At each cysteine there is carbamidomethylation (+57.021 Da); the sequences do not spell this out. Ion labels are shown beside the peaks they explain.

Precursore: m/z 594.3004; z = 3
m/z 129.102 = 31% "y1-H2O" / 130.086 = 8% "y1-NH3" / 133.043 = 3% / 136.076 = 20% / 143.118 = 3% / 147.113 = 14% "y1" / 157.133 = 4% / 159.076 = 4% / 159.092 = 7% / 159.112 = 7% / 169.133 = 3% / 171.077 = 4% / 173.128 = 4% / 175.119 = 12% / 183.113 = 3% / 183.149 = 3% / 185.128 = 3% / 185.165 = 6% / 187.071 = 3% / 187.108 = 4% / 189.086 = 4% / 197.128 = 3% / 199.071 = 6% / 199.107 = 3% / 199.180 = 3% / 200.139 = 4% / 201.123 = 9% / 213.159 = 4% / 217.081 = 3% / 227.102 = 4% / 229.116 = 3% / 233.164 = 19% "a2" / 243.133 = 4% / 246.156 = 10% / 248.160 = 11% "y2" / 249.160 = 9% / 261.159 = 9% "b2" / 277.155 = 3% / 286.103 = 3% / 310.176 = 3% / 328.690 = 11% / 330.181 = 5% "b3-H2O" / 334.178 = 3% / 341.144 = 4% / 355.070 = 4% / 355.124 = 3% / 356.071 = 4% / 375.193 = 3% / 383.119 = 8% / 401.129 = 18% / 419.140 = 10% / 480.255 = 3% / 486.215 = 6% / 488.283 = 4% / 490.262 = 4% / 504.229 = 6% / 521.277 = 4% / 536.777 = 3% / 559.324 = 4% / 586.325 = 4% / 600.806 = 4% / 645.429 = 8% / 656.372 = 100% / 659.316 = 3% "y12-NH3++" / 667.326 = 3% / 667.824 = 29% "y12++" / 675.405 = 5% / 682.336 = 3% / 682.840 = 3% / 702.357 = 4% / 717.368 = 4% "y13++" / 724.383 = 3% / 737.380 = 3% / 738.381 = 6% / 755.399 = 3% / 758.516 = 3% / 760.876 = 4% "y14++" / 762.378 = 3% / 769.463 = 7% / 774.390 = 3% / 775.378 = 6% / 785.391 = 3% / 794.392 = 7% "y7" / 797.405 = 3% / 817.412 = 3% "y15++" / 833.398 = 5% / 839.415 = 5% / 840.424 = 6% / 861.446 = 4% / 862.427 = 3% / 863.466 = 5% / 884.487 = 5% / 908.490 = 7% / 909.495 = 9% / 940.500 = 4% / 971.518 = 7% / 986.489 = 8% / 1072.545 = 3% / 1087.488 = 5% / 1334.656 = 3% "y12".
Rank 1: FLSVPENSISKDTDTK 90%
Mods: none | Chemical formula: C77H125N19O29 | Mass error: -5.4 ppm | Matched intensity: 22% | Bonds covered: 7 of 15 | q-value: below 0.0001 | Order taken from the database: P5-I9, S10-D14

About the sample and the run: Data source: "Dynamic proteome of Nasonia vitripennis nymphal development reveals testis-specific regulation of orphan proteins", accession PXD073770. Material from Nasonia vitripennis was analysed. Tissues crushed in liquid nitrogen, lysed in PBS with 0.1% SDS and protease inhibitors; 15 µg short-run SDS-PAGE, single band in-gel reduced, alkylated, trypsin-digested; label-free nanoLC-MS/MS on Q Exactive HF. Digestion enzyme: trypsin. The measurements were made on Q Exactive HF.